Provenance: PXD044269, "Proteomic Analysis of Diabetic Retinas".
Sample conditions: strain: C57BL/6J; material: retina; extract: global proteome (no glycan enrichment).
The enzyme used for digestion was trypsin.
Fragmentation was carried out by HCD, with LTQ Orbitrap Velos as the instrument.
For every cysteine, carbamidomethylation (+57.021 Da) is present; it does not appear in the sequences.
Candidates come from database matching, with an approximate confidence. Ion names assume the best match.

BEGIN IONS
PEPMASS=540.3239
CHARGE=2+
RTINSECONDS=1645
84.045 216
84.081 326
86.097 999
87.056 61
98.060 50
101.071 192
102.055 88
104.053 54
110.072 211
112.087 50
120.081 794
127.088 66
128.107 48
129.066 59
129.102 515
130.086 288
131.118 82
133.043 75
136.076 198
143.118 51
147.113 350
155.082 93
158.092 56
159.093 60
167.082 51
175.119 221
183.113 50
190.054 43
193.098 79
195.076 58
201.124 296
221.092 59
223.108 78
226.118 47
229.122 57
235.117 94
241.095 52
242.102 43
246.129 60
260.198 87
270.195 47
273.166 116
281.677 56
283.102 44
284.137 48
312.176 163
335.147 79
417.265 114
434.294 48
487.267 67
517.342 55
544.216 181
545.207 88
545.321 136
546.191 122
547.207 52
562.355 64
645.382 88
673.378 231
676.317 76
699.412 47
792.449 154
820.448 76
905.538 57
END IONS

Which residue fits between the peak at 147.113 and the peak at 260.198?
With a residue mass of 113.084, leucine or isoleucine (L/I) matches the gap of 113.085.

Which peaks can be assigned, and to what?
84.045	imm Q-NH3
84.081	imm K-NH3
86.097	imm L/I
101.071	imm Q
112.087	imm R-NH3
120.081	imm F
129.102	y_1-H2O
130.086	y_1-NH3
147.113	y_1
260.198	y_2
270.195	b_2
273.166	b_4(2+)
417.265	b_3
545.321	b_4
645.382	a_5
673.378	b_5
792.449	a_6
820.448	b_6

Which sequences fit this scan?
1) RLFQQFLK (secure)

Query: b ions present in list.
b2, b3, b4, b5 and b6.